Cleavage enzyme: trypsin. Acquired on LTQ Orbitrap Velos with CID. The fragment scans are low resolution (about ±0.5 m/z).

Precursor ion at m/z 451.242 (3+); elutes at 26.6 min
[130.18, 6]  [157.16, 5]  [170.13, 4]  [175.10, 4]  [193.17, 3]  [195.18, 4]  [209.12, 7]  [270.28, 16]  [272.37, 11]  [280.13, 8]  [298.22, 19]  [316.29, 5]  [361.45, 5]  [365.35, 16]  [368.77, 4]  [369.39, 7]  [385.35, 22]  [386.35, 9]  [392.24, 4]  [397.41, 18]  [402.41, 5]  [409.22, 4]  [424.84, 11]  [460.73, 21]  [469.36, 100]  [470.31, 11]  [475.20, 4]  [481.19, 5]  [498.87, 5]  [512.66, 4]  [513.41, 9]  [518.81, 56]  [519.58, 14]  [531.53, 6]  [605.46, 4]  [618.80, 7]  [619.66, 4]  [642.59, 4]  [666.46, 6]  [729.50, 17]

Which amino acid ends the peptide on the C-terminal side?
Arginine, symbol R.

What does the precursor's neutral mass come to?
Take the m/z, subtract 1.00728, multiply what remains by 3, and you get 1350.704 Da.

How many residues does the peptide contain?
It contains 11 residues.

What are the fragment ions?
y1 +R (175.10) | y2 +P (272.37) | y3 +L (385.35) | y3 2+ (193.17) | y4 +K (513.41) | y5 +E (642.59) | y6 +S (729.50) | y6 2+ (365.35) | y8 2+ +AH (469.36) | y9 2+ +V (518.81) | b2 +EW (316.29) | y1-H2O (157.16) | y7-H2O 2+ (424.84) | b2-H2O (298.22)

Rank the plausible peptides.
- EWVAHSEKLPR | confident

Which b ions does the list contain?
b2.